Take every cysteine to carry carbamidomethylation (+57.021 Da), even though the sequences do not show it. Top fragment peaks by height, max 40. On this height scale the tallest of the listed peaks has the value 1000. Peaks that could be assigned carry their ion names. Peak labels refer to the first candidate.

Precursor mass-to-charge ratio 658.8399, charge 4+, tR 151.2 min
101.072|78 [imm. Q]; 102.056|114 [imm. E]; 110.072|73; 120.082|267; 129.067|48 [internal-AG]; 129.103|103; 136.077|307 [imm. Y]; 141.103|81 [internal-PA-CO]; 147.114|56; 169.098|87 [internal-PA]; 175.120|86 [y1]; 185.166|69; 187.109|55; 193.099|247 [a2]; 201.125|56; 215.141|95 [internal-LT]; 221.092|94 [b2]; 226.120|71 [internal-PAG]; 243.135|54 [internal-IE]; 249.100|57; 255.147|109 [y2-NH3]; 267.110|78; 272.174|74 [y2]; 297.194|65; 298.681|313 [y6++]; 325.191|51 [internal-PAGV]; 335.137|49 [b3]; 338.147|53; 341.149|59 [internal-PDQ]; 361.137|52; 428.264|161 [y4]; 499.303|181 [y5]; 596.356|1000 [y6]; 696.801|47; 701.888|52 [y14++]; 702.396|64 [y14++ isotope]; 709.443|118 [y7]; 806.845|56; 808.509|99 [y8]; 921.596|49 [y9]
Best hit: GYNPDQIEEALTGSDVIVIPAGVPR with a sodium ion in place of a proton (+21.982 Da); the site is not settled, tentative
Observed mass: 2631.330 Da

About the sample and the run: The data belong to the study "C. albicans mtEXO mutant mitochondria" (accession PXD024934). The sample was prepared from Candida albicans. The study examines how loss of the main mitochondrial RNA-degrading complex (mtEXO) changes the mitochondrial proteome of Candida albicans. Proteins from mitochondria isolated from mutant and control strains were compared by LC-MS/MS. Sample conditions: material: isolated mitochondria; extract: FASP trypsin digest. The digesting enzyme was trypsin. The measurements used LTQ Orbitrap Elite as the mass spectrometer and HCD for fragmentation.